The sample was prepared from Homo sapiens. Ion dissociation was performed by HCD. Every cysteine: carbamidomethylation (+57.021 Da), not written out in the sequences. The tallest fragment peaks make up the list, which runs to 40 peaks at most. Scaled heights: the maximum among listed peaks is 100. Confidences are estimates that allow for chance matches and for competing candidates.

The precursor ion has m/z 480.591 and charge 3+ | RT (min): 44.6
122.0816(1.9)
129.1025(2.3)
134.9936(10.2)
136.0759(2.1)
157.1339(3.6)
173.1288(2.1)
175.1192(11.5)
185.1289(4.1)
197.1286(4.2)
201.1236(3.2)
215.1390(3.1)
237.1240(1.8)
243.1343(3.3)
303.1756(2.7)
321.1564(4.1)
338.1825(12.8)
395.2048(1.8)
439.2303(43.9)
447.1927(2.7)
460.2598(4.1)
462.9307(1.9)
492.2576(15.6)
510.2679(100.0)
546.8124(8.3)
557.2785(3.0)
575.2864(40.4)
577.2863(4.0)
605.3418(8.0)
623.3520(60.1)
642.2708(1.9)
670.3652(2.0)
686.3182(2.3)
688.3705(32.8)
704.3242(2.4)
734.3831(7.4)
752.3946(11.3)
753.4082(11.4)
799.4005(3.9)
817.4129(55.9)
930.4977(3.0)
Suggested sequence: KM(ox)ALDIEIATYR
Estimated confidence: 99%
Could also be: n/a
Formula: C63H106N16O20S; Calculated mass: 1438.7490 Da; Matched intensity: 88%; Bond coverage: 8 of 11; Precursor neutral mass: 1438.751 Da
Matched peaks:
  136.0759 Y immonium
  157.1339 int AL-CO
  175.1192 y_1
  185.1289 int AL
  215.1390 int IE-CO
  243.1343 int IE
  303.1756 y_5-H2O 2+
  321.1564 y_2-NH3
  338.1825 y_2
  439.2303 y_3
  447.1927 int M(ox)ALD
  460.2598 b_4
  492.2576 y_4-H2O
  510.2679 y_4
  557.2785 b_5-H2O
  575.2864 b_5
  605.3418 y_5-H2O
  623.3520 y_5
  670.3652 b_6-H2O
  688.3705 b_6
  734.3831 y_6-H2O
  752.3946 y_6
  799.4005 b_7-H2O
  817.4129 b_7
  930.4977 b_8